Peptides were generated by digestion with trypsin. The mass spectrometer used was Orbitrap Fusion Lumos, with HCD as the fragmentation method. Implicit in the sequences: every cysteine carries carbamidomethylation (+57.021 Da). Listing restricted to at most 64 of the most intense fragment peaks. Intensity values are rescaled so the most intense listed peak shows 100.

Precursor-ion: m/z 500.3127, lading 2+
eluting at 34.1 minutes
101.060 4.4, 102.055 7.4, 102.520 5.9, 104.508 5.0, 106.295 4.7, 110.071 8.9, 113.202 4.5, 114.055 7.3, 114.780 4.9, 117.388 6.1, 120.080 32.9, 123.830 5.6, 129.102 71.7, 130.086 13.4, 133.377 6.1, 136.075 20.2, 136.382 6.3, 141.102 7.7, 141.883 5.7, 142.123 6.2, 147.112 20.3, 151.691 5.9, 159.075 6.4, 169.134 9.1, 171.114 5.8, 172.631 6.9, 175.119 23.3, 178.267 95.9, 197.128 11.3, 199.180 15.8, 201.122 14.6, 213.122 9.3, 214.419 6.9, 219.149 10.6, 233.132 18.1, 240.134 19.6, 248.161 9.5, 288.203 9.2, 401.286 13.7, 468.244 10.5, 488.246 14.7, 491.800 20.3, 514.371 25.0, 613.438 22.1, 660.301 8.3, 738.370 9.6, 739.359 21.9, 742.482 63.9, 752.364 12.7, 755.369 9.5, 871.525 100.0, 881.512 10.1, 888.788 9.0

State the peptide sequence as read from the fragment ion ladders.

Precursor record: m/z 500.3127 | charge 2+ | neutral mass 998.611 Da.

y ladder as read from the C-terminus, with water plus a proton (19.018) as the base:
y1 175.119: +156.101 = R
y2 288.203: +113.084 = L/I
y3 401.286: +113.083 = L/I
y4 514.371: +113.085 = L/I
y5 613.438: +99.067 = V
y6 742.482: +129.044 = E
y7 871.525: +129.043 = E
How far from the last y ion to MH+? 128.09 = K

Peptide: KEEVLILR | calculated mass: 998.612 Da. These steps cannot tell L from I.

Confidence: 0.99
Peak assignments: 102.06 -> Imm-E, 175.12 -> y1+, 240.13 -> b2-H2O+, 288.20 -> y2+, 401.29 -> y3+, 468.24 -> b4-H2O+, 491.80 -> parent-NH3++, 514.37 -> y4+, 613.44 -> y5+, 742.48 -> y6+, 871.53 -> y7+